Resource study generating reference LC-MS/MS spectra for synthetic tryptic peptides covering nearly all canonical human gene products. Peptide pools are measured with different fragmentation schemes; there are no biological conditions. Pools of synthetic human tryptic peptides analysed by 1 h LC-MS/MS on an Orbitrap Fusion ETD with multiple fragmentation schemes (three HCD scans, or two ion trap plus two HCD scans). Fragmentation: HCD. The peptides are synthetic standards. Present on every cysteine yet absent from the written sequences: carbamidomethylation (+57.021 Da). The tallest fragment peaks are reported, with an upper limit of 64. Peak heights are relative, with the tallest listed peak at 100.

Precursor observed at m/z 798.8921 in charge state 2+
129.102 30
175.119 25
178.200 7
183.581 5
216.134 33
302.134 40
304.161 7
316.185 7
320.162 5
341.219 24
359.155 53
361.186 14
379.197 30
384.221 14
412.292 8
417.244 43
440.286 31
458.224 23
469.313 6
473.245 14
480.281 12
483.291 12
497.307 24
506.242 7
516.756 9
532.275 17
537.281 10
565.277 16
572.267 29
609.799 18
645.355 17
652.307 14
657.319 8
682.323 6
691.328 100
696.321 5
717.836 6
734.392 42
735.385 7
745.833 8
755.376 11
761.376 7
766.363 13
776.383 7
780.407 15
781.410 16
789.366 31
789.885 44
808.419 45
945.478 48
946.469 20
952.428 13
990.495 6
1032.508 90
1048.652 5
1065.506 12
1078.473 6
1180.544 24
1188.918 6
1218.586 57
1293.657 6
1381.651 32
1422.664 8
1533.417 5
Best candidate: SKYWSHYIDIER
Assignment confidence: 0.99
Modifications: none; Cleavages seen: 11 of 11; Neutral mass: 1595.770 Da; Residues whose order the peaks leave open: none
Peak annotations: 175.119 [y1], 216.134 [b2], 304.161 [y2], 361.186 [b3-H2O], 379.197 [b3], 417.244 [y3], 473.245 [y7++], 516.756 [y8++], 532.275 [y4], 537.281 [a4], 565.277 [b4], 609.799 [y9++], 645.355 [y5], 652.307 [b5], 682.323 [y10-H2O++], 691.328 [y10++], 755.376 [y11++], 761.376 [a6], 789.366 [b6], 789.885 [precursor-H2O++], 808.419 [y6], 945.478 [y7], 952.428 [b7], 1032.508 [y8], 1065.506 [b8], 1180.544 [b9], 1218.586 [y9], 1381.651 [y10], 1422.664 [b11]